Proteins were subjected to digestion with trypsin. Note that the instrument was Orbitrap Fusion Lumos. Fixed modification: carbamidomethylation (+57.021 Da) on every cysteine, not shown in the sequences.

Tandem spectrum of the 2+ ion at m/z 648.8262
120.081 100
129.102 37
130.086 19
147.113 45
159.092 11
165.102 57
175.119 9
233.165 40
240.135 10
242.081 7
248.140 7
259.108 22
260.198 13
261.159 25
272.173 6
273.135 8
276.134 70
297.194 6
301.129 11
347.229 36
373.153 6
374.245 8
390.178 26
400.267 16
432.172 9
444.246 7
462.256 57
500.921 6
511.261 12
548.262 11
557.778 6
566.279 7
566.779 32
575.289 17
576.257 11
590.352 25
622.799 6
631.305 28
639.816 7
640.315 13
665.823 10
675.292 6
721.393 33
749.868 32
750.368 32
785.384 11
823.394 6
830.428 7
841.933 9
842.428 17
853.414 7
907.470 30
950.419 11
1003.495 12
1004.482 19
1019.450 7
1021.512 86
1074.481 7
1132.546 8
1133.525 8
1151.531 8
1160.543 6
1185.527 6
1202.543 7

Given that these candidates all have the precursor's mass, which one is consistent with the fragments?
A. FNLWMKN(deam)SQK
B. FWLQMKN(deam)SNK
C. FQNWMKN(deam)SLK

The answer is C, FQNWMKN(deam)SLK.

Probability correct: 99%
Peak identities:
imm F: 120.081
y1-H2O: 129.102
y1-NH3: 130.086
y1: 147.113
imm W: 159.092
a2: 248.140
b2-NH3: 259.108
y2: 260.198
NW-CO internal: 273.135
b2: 276.134
NW internal: 301.129
y3: 347.229
b3-NH3: 373.153
b3: 390.178
NWM internal: 432.172
y4-H2O: 444.246
y4: 462.256
y8 2+: 511.261
a4: 548.262
y9-H2O 2+: 566.279
y9-NH3 2+: 566.779
y9 2+: 575.289
b4: 576.257
y5: 590.352
parent-H2O 2+: 639.816
parent-NH3 2+: 640.315
y6: 721.393
y7: 907.470
b7: 950.419
y8-H2O: 1003.495
y8-NH3: 1004.482
b8-H2O: 1019.450
y8: 1021.512